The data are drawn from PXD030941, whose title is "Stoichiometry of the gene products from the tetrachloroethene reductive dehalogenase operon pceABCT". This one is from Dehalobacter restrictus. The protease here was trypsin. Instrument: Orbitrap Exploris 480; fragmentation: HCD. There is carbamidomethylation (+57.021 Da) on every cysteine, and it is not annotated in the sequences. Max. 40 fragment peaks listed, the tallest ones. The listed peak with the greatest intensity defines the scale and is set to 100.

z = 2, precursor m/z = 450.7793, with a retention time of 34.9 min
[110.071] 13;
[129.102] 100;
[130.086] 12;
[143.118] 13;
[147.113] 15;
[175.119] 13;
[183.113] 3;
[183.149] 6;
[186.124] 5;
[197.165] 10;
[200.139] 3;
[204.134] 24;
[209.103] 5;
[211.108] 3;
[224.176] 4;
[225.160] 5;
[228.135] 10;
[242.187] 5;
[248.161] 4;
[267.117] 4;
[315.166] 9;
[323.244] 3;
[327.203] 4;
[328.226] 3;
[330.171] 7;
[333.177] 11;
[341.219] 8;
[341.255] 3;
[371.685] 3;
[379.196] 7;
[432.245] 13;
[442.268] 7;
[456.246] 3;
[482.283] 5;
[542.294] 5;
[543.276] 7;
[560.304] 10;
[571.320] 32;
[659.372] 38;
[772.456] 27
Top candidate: KLVQVEGK
Estimated confidence: firm, 99%
Formula: C40H73N11O12; Theoretical neutral mass: 899.5440 Da; Precursor error: +0.0 ppm; Backbone bonds with an ion: 7 of 7; Protein's organism: Dehalobacter restrictus; Observed mass: 899.544 Da; Order not shown by the fragments: none
Explained peaks:
[110.071] 13 (none);
[129.102] 100 (y1-H2O);
[130.086] 12 (y1-NH3);
[143.118] 13 (none);
[147.113] 15 (y1);
[175.119] 13 (none);
[183.113] 3 (none);
[183.149] 6 (none);
[186.124] 5 (y2-H2O);
[197.165] 10 (none);
[200.139] 3 (internal VQ-CO);
[204.134] 24 (y2);
[209.103] 5 (none);
[211.108] 3 (none);
[224.176] 4 (b2-H2O);
[225.160] 5 (b2-NH3);
[228.135] 10 (internal VQ);
[242.187] 5 (b2);
[248.161] 4 (none);
[267.117] 4 (none);
[315.166] 9 (y3-H2O);
[323.244] 3 (b3-H2O);
[327.203] 4 (internal VQV);
[328.226] 3 (none);
[330.171] 7 (none);
[333.177] 11 (y3);
[341.219] 8 (internal LVQ);
[341.255] 3 (b3);
[371.685] 3 (none);
[379.196] 7 (none);
[432.245] 13 (y4);
[442.268] 7 (prec-NH3^2);
[456.246] 3 (internal VQVE);
[482.283] 5 (none);
[542.294] 5 (y5-H2O);
[543.276] 7 (y5-NH3);
[560.304] 10 (y5);
[571.320] 32 (none);
[659.372] 38 (y6);
[772.456] 27 (y7)